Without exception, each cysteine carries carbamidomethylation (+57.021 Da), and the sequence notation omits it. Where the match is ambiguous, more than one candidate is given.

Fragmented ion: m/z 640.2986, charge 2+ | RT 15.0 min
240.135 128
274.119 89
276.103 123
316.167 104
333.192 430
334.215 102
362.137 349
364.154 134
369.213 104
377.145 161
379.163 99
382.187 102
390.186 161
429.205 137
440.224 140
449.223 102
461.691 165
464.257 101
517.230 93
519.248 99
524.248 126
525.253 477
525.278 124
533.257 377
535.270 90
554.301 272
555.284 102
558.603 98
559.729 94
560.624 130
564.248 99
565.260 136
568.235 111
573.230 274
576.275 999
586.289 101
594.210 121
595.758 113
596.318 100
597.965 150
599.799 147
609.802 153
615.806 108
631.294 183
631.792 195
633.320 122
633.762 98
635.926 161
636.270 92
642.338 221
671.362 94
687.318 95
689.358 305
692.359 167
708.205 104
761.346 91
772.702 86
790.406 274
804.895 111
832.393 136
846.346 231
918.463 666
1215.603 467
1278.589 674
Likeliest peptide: DVM(ox)QTIGADWK
How sure: confident
Also possible: n/a
Formula: C55H86N14O19S; Calculated mass: 1278.5914 Da; Matched intensity: 38%; Bond coverage: 7 of 10; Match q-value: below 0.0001; Organism: Akkermansia muciniphila; Neutral mass: 1278.583 Da
Peak labels: y2-NH3 = 316.167, y2 = 333.192, b3 = 362.137, int M(ox)QT = 377.145, y9-H2O^2 = 524.248, y9^2 = 533.257, b5-H2O = 573.230, y5 = 576.275, p-H2O^2 = 631.294, p-NH3^2 = 631.792, y6 = 689.358, b7 = 761.346, y7 = 790.406, y8 = 918.463

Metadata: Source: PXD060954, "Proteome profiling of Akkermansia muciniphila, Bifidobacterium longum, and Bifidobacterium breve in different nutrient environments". Sample species: Akkermansia muciniphila ATCC BAA-835. Sample details: strain: ATCC BAA-835; treatment: monoculture; medium: BHI base medium; material: cell pellet; time: 24 h. Protease for the digest: trypsin. Spectra were acquired on timsTOF Pro.